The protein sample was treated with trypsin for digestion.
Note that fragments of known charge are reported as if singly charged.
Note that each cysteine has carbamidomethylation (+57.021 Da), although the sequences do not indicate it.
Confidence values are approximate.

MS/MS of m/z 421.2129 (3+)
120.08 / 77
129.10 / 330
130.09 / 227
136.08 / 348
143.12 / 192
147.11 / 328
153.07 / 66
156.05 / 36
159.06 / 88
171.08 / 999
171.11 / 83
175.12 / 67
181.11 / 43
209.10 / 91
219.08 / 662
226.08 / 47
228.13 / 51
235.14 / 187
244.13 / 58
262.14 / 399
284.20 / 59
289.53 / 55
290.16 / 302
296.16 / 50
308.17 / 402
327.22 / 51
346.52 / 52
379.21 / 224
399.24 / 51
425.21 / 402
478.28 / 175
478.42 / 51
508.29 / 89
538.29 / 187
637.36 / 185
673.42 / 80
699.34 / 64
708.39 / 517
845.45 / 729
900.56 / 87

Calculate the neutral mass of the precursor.
Take the m/z, subtract 1.00728, multiply what remains by 3, and you get 1260.617 Da.

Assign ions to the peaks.
147.11 → y1
262.14 → y2
425.21 → y3
538.29 → y4
637.36 → y5
708.39 → y6
845.45 → y7
508.29 → y9++
129.10 → y1-H2O
130.09 → y1-NH3
244.13 → y2-H2O
219.08 → a2
143.12 → int GL-CO
171.11 → int GL
181.11 → int HA-CO
209.10 → int HA
284.20 → int AVI
308.17 → int GLH
379.21 → int GLHA
136.08 → Imm-Y

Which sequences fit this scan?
{"DMGLHAVIYDK": "99%"}

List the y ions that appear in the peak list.
y1, y2, y3, y4, y5, y6, y7 and y9.

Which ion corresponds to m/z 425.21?
The peak at m/z 425.21 belongs to y3, i.e. the last 3 residues (YDK), charge 1+.